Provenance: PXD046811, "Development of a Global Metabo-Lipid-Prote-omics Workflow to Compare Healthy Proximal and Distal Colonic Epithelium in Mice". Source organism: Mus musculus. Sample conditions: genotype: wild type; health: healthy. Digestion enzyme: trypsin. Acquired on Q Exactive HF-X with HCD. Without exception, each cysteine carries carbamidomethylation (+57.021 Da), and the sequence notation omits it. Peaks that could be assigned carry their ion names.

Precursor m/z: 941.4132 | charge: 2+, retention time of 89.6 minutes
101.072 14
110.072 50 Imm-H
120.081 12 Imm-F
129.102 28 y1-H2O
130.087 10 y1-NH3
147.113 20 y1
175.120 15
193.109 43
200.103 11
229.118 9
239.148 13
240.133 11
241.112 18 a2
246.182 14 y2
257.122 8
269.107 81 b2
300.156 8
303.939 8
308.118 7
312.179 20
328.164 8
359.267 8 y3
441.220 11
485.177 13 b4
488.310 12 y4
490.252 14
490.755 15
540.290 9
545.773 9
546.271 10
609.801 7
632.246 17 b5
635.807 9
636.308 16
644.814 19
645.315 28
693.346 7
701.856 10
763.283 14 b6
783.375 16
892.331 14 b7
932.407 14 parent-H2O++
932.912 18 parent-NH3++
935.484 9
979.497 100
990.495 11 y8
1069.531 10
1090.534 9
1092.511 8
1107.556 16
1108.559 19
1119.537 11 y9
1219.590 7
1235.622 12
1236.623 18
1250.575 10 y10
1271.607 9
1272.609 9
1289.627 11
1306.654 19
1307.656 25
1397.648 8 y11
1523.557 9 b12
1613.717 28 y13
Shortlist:
#1 HMSEFMECNLDELVK, 0.99
Formula: C79H124N20O27S3
Calculated monoisotopic mass: 1880.8107 Da
Precursor error: +0.6 ppm
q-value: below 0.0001
Taxon: Mus musculus
Residues whose order the peaks leave open: H1-M2, S3-E4, C8-D11
Probable second peptide in the scan: QKEVNENFAIDLIAQQPVNEVEHR, charge 3, m/z 940.82; its peaks: 175.120 (y1), 312.179 (y2), 441.220 (y3), 540.290 (y4), 783.375 (y6), 979.497 (y8), 1107.556 (y9), 1235.622 (y10), 1306.654 (y11)